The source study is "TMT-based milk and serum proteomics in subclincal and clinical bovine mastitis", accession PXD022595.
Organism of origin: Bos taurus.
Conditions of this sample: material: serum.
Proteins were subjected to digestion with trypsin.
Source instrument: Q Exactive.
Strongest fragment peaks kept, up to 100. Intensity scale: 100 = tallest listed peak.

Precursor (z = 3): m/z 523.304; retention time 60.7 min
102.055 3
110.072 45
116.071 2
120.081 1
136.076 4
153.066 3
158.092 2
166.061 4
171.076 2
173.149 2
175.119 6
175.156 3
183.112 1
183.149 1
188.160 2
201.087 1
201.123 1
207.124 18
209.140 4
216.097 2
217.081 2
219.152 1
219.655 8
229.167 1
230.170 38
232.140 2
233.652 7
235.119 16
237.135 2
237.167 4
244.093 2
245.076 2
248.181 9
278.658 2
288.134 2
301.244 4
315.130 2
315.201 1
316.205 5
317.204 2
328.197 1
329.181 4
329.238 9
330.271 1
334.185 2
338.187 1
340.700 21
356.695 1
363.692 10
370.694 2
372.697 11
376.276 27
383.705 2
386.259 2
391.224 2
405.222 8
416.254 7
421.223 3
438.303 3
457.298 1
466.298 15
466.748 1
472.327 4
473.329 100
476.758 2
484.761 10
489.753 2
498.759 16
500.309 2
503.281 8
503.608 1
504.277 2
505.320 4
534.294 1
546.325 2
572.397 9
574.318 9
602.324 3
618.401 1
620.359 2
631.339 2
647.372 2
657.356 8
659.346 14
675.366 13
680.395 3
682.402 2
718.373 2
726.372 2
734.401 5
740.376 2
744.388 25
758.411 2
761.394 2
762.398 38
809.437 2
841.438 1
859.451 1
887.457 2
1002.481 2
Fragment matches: 376.276 y1 | 473.329 y2 | 237.167 y2++ | 572.397 y3 | 416.254 b1 | 503.281 b2 | 574.318 b3 | 675.366 b4 | 762.398 b5 | 859.451 b6 | 498.759 b7++ | 657.356 b4-H2O | 744.388 b5-H2O | 841.438 b6-H2O | 489.753 b7-H2O++ | 546.325 a3 | 647.372 a4 | 734.401 a5 | 207.124 PH-CO internal | 209.140 HV-CO internal | 235.119 PH internal | 237.135 HV internal | 334.185 PHV internal | 110.072 imm. H | 230.170 whole tag
Top hit: [TMT6plex]-WSATSPHVPK[TMT6plex], probability 0.99
Mods: a TMT 6/10/11-plex tag on the N-terminus and a TMT 6/10/11-plex tag on K10
Theoretical neutral mass: 1566.8924 Da
Share of listed intensity explained: 60%
Cleavages seen: 9 of 9
Protein: Plasminogen (PLG, P06868)
Residues: 134-143
Protein's organism: Bos taurus
Measured neutral mass: 1566.890 Da
Residues the ladder does not order: none